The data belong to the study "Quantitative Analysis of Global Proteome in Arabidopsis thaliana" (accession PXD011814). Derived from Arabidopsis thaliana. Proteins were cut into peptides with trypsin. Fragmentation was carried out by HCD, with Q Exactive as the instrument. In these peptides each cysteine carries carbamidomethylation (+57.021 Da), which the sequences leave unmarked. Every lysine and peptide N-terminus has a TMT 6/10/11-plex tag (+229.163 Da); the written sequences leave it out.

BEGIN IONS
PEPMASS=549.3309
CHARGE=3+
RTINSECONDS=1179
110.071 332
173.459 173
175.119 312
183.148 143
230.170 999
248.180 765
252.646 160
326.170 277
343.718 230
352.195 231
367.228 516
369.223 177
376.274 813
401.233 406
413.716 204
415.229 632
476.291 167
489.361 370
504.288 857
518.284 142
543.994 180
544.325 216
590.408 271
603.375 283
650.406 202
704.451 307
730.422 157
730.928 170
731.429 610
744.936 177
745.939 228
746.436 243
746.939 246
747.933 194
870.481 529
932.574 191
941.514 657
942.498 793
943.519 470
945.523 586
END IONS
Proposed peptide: HHPLDLNTLK [0.99]
Mods: only the fixed ones
Mass error: -0.5 ppm
Intensity explained: 42%
Stretches of unproven order: P3-L4
Labelled peaks: 376.274 y1, 489.361 y2, 590.408 y3, 704.451 y4, 932.574 y6, 367.228 b1, 504.288 b2, 252.646 b2^2, 415.229 b5^2, 343.718 y4-H2O^2, 476.291 a2, 326.170 internal-PLD, 110.071 immonium H, 230.170 cleaved tag